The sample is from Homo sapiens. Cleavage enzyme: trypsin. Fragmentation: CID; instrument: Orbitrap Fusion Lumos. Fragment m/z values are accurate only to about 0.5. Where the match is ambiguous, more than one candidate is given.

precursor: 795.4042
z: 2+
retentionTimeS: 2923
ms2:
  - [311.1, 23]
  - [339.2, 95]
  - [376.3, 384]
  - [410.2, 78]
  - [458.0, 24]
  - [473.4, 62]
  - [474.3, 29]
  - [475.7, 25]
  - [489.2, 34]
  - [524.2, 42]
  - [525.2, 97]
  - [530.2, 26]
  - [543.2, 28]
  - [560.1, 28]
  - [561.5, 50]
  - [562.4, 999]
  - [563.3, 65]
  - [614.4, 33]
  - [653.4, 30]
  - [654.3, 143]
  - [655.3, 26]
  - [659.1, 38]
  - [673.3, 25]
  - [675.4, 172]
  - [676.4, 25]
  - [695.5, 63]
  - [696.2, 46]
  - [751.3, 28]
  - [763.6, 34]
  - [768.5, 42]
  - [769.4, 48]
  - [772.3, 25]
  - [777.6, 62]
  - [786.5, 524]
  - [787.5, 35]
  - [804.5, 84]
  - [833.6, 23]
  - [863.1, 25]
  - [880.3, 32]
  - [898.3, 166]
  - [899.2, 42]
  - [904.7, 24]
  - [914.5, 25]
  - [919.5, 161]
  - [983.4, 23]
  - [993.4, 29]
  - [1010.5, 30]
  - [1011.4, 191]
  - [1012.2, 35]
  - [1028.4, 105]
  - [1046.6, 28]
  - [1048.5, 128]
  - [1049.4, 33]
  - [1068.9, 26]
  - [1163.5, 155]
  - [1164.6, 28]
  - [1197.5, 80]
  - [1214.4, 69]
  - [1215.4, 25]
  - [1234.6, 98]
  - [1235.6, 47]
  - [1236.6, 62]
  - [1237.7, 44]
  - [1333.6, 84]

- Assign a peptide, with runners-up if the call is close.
  QQVADEDEIWK[+229.1629]
Chance of being right: 99%
Not ruled out: nothing close

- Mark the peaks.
  * 376.3 = y1
* 562.4 = y2
* 675.4 = y3
* 804.5 = y4
* 919.5 = y5
* 1048.5 = y6
* 1163.5 = y7
* 1234.6 = y8
* 1333.6 = y9
* 1028.4 = b9
* 1214.4 = b10
* 339.2 = b3-NH3
* 410.2 = b4-NH3
* 524.2 = b5-H2O
* 525.2 = b5-NH3
* 654.3 = b6-NH3
* 769.4 = b7-NH3
* 898.3 = b8-NH3
* 1010.5 = b9-H2O
* 1011.4 = b9-NH3
* 1197.5 = b10-NH3
* 786.5 = prec-H2O²⁺
* 563.3 = y2 iso1
* 655.3 = b6-NH3 iso1
* 676.4 = y3 iso1
* 899.2 = b8-NH3 iso1
* 1012.2 = b9-NH3 iso1
* 1049.4 = y6 iso1
* 1164.6 = y7 iso1
* 1215.4 = b10 iso1
* 1235.6 = y8 iso1

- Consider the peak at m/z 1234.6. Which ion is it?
  m/z 1234.6, ion y8, the last 8 residues (ADEDEIWK), charge 1+.

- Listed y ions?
  y1, y2, y3, y4, y5, y6, y7, y8 and y9.

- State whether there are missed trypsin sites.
  Zero missed sites.

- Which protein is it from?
  Protein PRRC2C (PRRC2C, Q9Y520), residues 436 to 446.